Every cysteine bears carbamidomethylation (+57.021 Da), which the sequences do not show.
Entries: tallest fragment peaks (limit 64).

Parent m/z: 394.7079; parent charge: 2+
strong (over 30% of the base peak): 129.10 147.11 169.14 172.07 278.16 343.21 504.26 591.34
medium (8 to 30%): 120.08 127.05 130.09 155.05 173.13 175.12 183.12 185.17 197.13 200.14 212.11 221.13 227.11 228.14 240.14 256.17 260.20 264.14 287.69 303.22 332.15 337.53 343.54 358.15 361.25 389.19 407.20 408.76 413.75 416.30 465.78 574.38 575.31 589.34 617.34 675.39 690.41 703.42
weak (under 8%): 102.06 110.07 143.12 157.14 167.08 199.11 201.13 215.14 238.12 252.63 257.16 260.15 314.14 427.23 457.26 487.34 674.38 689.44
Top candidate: GNIPEMK, secure, 99%
Monoisotopic mass: 787.3898 Da
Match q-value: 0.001
Precursor neutral mass: 787.401 Da
Fragment annotation: 504.26 = y4, 172.07 = b2, 278.16 = y2, 129.10 = y1-H2O, 147.11 = y1, 130.09 = y1-NH3, 155.05 = b2-NH3, 617.34 = y5, 389.19 = y3-H2O, 358.15 = int. PEM, 407.20 = y3, 257.16 = a3, 252.63 = y4(2+), 102.06 = imm(E), 260.15 = y2-H2O

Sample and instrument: Experimental condition: material: bacterial cells; medium: meat simulation medium; time: exponential growth phase. Digested with trypsin. These are HCD spectra acquired on Q Exactive HF-X.